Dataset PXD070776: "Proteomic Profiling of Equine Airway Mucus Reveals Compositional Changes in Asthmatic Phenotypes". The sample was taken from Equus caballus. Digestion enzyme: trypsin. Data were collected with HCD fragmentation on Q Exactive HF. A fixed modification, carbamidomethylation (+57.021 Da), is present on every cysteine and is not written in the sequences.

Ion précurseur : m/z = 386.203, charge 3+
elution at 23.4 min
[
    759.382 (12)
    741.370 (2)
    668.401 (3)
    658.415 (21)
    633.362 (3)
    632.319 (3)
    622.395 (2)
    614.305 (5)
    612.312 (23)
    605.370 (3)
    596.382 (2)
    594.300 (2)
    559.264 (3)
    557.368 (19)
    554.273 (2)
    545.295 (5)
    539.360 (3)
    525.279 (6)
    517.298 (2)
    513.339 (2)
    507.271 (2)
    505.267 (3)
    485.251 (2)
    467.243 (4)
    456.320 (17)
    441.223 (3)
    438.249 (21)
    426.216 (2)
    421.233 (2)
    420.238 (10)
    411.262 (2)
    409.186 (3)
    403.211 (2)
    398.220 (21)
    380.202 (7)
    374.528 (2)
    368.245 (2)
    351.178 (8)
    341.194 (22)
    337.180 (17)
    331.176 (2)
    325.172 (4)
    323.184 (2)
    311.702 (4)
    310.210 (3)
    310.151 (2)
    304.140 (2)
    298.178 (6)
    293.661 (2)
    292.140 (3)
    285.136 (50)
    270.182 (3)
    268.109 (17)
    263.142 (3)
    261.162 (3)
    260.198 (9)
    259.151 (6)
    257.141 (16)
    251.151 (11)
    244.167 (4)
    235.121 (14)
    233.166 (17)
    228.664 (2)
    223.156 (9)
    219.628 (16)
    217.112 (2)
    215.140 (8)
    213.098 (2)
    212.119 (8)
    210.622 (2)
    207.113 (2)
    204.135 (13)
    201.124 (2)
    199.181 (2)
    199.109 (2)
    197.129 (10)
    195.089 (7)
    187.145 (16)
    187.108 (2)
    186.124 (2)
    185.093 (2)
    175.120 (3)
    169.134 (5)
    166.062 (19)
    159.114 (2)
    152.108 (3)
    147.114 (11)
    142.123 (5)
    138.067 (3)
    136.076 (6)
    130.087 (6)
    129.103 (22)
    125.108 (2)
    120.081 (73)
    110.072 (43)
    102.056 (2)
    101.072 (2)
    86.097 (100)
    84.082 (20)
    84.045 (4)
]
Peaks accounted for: 147.11 (y1 +K) | 204.14 (y2 +G) | 341.19 (y3 +H) | 438.25 (y4 +P) | 219.63 (y4++) | 525.28 (y5 +S) | 263.14 (y5++) | 612.31 (y6 +S) | 759.38 (y7 +F) | 505.27 (y9++ +HL) | 337.18 (y9+++) | 285.14 (b2 +FH) | 398.22 (b3 +L) | 545.30 (b4 +F) | 632.32 (b5 +S) | 129.10 (y1-H2O) | 130.09 (y1-NH3) | 186.12 (y2-H2O) | 187.11 (y2-NH3) | 323.18 (y3-H2O) | 420.24 (y4-H2O) | 507.27 (y5-H2O) | 594.30 (y6-H2O) | 741.37 (y7-H2O) | 614.31 (b5-H2O) | 351.18 (b6-H2O++) | 257.14 (a2) | 517.30 (a4) | 380.20 (parent-H2O+++) | 185.09 (int SP) | 195.09 (int HG) | 223.16 (int HL-CO) | 233.17 (int LF-CO) | 235.12 (int PH) | 251.15 (int HL) | 261.16 (int LF) | 292.14 (int PHG) | 409.19 (int SSPH) | 485.25 (int HLFS) | 84.08 (Imm-K-NH3) | 86.10 (Imm-L/I) | 110.07 (Imm-H) | 120.08 (Imm-F)
Rank 1: FHLFSSPHGK, very high
Formula: C55H77N15O13
Calculated monoisotopic mass: 1155.5825 Da
Intensity explained: 69%
Cleavages seen: 9 of 9
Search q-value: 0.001
Precursor neutral mass: 1155.587 Da